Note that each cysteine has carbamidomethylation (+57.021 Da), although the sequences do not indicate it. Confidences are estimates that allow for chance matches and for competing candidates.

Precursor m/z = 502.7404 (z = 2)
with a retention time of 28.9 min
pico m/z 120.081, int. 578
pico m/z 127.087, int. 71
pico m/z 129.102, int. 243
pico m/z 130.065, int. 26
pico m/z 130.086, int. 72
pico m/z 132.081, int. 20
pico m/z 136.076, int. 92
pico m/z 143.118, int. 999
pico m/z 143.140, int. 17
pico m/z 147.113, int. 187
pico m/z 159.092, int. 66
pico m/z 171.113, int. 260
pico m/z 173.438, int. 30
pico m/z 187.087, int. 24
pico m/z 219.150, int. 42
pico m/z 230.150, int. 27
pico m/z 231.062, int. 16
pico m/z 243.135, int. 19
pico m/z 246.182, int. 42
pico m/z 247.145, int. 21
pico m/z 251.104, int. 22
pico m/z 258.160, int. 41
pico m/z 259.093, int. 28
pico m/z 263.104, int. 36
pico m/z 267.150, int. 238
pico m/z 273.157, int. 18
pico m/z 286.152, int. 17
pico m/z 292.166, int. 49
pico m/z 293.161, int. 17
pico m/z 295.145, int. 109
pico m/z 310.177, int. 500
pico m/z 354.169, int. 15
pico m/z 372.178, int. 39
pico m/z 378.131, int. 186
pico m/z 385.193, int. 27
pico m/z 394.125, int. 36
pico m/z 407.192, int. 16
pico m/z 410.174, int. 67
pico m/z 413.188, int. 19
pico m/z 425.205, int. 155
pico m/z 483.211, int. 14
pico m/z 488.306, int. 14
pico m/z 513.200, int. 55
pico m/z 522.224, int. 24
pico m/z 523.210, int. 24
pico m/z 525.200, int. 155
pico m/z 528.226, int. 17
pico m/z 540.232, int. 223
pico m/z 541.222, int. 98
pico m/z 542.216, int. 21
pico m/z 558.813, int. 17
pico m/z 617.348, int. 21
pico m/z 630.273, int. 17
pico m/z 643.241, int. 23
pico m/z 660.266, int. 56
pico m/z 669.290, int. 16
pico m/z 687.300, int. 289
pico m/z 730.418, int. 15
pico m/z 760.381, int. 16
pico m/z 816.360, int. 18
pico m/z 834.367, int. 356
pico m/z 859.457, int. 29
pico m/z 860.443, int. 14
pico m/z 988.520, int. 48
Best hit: AVFFDDYK (99%)
Theoretical neutral mass: 1003.4651 Da
Error: +1.1 ppm
Explained intensity: 83%
Cleavages seen: 6 of 7
Organism: Fusobacterium nucleatum
Measured neutral mass: 1003.466 Da
Fragment ions:
pico m/z 120.081, int. 578 (Imm-F)
pico m/z 127.087, int. 71 (?)
pico m/z 129.102, int. 243 (y1-H2O)
pico m/z 130.065, int. 26 (?)
pico m/z 130.086, int. 72 (y1-NH3)
pico m/z 132.081, int. 20 (?)
pico m/z 136.076, int. 92 (Imm-Y)
pico m/z 143.118, int. 999 (a2)
pico m/z 143.140, int. 17 (?)
pico m/z 147.113, int. 187 (y1)
pico m/z 159.092, int. 66 (?)
pico m/z 171.113, int. 260 (b2)
pico m/z 173.438, int. 30 (?)
pico m/z 187.087, int. 24 (?)
pico m/z 219.150, int. 42 (VF-CO internal)
pico m/z 230.150, int. 27 (?)
pico m/z 231.062, int. 16 (DD internal)
pico m/z 243.135, int. 19 (?)
pico m/z 246.182, int. 42 (?)
pico m/z 247.145, int. 21 (VF internal)
pico m/z 251.104, int. 22 (?)
pico m/z 258.160, int. 41 (?)
pico m/z 259.093, int. 28 (?)
pico m/z 263.104, int. 36 (FD internal)
pico m/z 267.150, int. 238 (FF-CO internal)
pico m/z 273.157, int. 18 (?)
pico m/z 286.152, int. 17 (?)
pico m/z 292.166, int. 49 (y2-H2O)
pico m/z 293.161, int. 17 (?)
pico m/z 295.145, int. 109 (FF internal)
pico m/z 310.177, int. 500 (y2)
pico m/z 354.169, int. 15 (?)
pico m/z 372.178, int. 39 (?)
pico m/z 378.131, int. 186 (FDD internal)
pico m/z 385.193, int. 27 (?)
pico m/z 394.125, int. 36 (DDY internal)
pico m/z 407.192, int. 16 (y3-H2O)
pico m/z 410.174, int. 67 (FFD internal)
pico m/z 413.188, int. 19 (?)
pico m/z 425.205, int. 155 (y3)
pico m/z 483.211, int. 14 (?)
pico m/z 488.306, int. 14 (?)
pico m/z 513.200, int. 55 (?)
pico m/z 522.224, int. 24 (y4-H2O)
pico m/z 523.210, int. 24 (y4-NH3)
pico m/z 525.200, int. 155 (FFDD internal)
pico m/z 528.226, int. 17 (?)
pico m/z 540.232, int. 223 (y4)
pico m/z 541.222, int. 98 (?)
pico m/z 542.216, int. 21 (?)
pico m/z 558.813, int. 17 (?)
pico m/z 617.348, int. 21 (?)
pico m/z 630.273, int. 17 (?)
pico m/z 643.241, int. 23 (?)
pico m/z 660.266, int. 56 (?)
pico m/z 669.290, int. 16 (y5-H2O)
pico m/z 687.300, int. 289 (y5)
pico m/z 730.418, int. 15 (?)
pico m/z 760.381, int. 16 (?)
pico m/z 816.360, int. 18 (y6-H2O)
pico m/z 834.367, int. 356 (y6)
pico m/z 859.457, int. 29 (?)
pico m/z 860.443, int. 14 (?)
pico m/z 988.520, int. 48 (?)

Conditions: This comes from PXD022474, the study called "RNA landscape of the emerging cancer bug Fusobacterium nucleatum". Species sampled: Fusobacterium nucleatum subsp. nucleatum ATCC 23726. Sample details: strain: ATCC 23726. Proteolytic enzyme: trypsin. Which instrument and fragmentation? Orbitrap Fusion and HCD.